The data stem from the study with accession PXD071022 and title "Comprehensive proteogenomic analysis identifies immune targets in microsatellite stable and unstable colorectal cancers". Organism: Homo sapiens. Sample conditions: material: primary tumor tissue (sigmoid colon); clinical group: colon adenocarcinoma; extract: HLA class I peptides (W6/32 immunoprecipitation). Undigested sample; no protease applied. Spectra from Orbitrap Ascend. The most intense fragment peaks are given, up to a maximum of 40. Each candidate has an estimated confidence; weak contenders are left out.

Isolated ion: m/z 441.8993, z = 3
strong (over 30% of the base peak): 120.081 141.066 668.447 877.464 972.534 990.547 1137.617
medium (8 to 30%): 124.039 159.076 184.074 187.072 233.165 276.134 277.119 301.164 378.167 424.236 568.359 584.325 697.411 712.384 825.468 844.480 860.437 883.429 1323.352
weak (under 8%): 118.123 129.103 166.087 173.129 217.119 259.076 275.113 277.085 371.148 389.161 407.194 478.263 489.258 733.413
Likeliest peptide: GEFLGNRQKQF
Assignment confidence: 0.90
Alternative assignments: none found
Mods: none
Molecular formula: C59H90N18O17
Precursor error: +2.2 ppm
Matched intensity: 47%
Cleavages seen: 4 of 10
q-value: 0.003
Observed mass: 1322.676 Da
Marked peaks: 120.081 [imm(F)]; 159.076 [a2]; 166.087 [y1]; 187.072 [b2]; 276.134 [y2-H2O]; 277.119 [y2-NH3]; 860.437 [y7-NH3]; 877.464 [y7]; 990.547 [y8]; 1137.617 [y9]